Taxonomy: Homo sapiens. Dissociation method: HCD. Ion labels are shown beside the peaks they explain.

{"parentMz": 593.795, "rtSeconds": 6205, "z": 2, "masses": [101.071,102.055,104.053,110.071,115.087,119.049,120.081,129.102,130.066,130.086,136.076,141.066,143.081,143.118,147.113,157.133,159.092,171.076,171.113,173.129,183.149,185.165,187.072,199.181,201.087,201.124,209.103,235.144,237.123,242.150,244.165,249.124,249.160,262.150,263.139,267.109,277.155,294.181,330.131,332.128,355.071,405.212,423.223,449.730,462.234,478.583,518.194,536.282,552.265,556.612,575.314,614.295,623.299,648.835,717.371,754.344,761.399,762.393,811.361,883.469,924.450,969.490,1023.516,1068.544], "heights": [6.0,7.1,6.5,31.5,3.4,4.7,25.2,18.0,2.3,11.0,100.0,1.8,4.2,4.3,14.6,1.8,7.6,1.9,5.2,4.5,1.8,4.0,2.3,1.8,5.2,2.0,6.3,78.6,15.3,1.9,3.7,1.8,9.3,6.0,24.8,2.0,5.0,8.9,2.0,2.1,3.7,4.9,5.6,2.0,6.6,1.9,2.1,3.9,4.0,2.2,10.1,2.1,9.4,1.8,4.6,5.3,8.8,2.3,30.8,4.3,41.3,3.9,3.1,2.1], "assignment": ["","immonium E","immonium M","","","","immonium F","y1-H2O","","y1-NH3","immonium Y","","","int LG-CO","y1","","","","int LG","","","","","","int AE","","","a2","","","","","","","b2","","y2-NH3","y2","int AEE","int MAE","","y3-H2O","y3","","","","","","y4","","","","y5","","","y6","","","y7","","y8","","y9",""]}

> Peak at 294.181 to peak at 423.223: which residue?
Subtraction gives 129.042, which matches the residue mass of glutamate (E) (129.043).

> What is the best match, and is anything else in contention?
1. YVLGMAEEFK: 99%

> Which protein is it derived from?
Hydroxysteroid dehydrogenase-like protein 2 (HSDL2, Q6YN16), residues 178 to 187.

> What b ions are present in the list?
b2.

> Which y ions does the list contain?
y1, y2, y3, y4, y5, y6, y7, y8 and y9.